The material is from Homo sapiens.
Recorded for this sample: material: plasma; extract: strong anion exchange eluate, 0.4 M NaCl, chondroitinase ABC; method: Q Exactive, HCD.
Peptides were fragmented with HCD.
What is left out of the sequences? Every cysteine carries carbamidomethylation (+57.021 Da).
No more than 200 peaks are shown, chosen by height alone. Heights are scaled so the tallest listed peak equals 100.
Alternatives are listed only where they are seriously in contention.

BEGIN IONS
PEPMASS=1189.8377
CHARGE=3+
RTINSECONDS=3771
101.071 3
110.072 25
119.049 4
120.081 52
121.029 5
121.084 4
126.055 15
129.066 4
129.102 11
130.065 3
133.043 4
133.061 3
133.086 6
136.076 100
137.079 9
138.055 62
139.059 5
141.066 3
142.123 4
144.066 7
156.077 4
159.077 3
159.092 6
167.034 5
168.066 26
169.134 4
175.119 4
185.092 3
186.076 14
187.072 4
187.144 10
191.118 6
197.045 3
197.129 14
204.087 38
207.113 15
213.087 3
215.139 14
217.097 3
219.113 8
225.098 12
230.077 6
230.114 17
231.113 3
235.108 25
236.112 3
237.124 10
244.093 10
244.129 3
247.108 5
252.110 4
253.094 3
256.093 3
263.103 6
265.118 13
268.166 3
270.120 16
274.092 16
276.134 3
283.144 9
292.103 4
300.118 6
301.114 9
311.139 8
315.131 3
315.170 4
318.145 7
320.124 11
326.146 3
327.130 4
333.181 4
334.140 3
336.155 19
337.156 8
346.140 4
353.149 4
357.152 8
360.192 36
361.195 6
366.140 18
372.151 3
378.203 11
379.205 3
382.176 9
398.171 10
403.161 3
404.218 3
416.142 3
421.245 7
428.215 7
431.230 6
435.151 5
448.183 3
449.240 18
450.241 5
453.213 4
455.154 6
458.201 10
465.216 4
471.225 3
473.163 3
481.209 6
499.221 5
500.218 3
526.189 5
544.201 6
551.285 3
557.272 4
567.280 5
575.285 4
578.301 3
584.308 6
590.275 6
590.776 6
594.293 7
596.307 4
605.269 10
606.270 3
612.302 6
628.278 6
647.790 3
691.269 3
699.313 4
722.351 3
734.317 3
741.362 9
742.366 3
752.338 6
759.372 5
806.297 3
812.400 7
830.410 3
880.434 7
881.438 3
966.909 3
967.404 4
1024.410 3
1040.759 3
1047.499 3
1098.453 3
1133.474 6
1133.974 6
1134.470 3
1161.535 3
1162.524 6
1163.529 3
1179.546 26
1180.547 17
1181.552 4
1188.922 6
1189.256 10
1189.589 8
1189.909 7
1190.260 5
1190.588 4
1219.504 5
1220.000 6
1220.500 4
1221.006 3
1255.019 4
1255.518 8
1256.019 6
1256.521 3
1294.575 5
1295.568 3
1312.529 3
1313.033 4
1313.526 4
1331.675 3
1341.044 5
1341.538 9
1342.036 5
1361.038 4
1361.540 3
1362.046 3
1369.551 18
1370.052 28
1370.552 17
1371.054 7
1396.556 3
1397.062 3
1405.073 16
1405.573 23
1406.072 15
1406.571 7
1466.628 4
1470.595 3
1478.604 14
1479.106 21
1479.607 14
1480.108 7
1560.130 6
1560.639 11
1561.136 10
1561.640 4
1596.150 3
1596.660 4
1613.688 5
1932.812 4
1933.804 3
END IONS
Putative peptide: LTYAYFAGGDAGDAFDGFDFGDDPSDKFFTSHN (prob. 99%)
PTMs: none | Chemical formula: C163H211N37O55 | Explained intensity: 71% | Measured neutral mass: 3566.491 Da
Explained peaks: 101.071 int(AG-CO), 110.072 immonium H, 120.081 immonium F, 121.084 immonium F iso1, 129.066 int(AG), 133.061 y1, 136.076 immonium Y, 137.079 immonium Y iso1, 159.077 int(DA-CO), 185.092 int(PS), 187.072 int(DA), 187.144 a2, 191.118 int(FA-CO), 197.129 b2-H2O, 207.113 int(YA-CO), 213.087 int(DP), 215.139 b2, 219.113 int(FA), 225.098 int(SH), 230.077 int(GGD), 235.108 int(YA), 236.112 int(YA) iso1, 237.124 int(TY-CO), 244.093 int(GDA), 244.129 int(DK), 247.108 int(TY-H2O), 252.110 y2-H2O, 253.094 y2-NH3, 263.103 int(FD), 265.118 int(TY), 270.120 y2, 276.134 int(FAG), 283.144 int(YF-CO), 300.118 int(DPS), 301.114 int(AGGD), 311.139 int(YF), 315.131 int(AGDA), 318.145 int(TYA-H2O), 320.124 int(FDG), 326.146 int(TSH), 334.140 int(DAF), 336.155 int(TYA), 337.156 int(TYA) iso1, 357.152 y3, 360.192 b3-H2O, 361.195 b3-H2O iso1, 378.203 b3, 379.205 b3 iso1, 382.176 int(AYF), 398.171 int(YAY), 421.245 a4, 428.215 int(PSDK), 431.230 b4-H2O, 435.151 int(DGFD), 449.240 b4, 450.241 b4 iso1, 453.213 int(AYFA), 458.201 y4, 499.221 int(TYAY), 575.285 int(PSDKF), 584.308 a5, 590.275 y10^2+, 590.776 y10^2+ iso1, 594.293 b5-H2O, 605.269 y5, 606.270 y5 iso1, 612.302 b5, 647.790 y11^2+, 722.351 int(PSDKFF), 741.362 b6-H2O, 742.366 b6-H2O iso1, 752.338 y6, 759.372 b6, 812.400 b7-H2O, 830.410 b7, 880.434 y7, 881.438 y7 iso1, 966.909 y17^2+, 967.404 y17^2+ iso1, 1133.474 y20^2+, 1133.974 y20^2+ iso1, 1134.470 y20^2+ iso2, 1161.535 y10-H2O, 1162.524 y10-NH3, 1163.529 y10-NH3 iso1, 1179.546 y10, 1180.547 y10 iso1, 1181.552 y10 iso2, 1219.504 y22^2+, 1220.000 y22^2+ iso1, 1220.500 y22^2+ iso2, 1221.006 y22^2+ iso3, 1255.019 y23^2+, 1255.518 y23^2+ iso1, 1256.019 y23^2+ iso2, 1256.521 y23^2+ iso3, 1294.575 y11, 1295.568 y11 iso1, 1312.529 y24^2+, 1313.033 y24^2+ iso1, 1313.526 y24^2+ iso2, 1341.044 y25^2+, 1341.538 y25^2+ iso1, 1342.036 y25^2+ iso2, 1361.038 y26-NH3^2+, 1361.540 y26-NH3^2+ iso1, 1362.046 y26-NH3^2+ iso2, 1369.551 y26^2+, 1370.052 y26^2+ iso1, 1370.552 y26^2+ iso2, 1371.054 y26^2+ iso3, 1396.556 y27-NH3^2+, 1397.062 y27-NH3^2+ iso1, 1405.073 y27^2+, 1405.573 y27^2+ iso1, 1406.072 y27^2+ iso2, 1406.571 y27^2+ iso3, 1466.628 y13, 1478.604 y28^2+, 1479.106 y28^2+ iso1, 1479.607 y28^2+ iso2, 1480.108 y28^2+ iso3, 1560.130 y29^2+, 1560.639 y29^2+ iso1, 1561.136 y29^2+ iso2, 1561.640 y29^2+ iso3, 1613.688 y14, 1932.812 y17, 1933.804 y17 iso1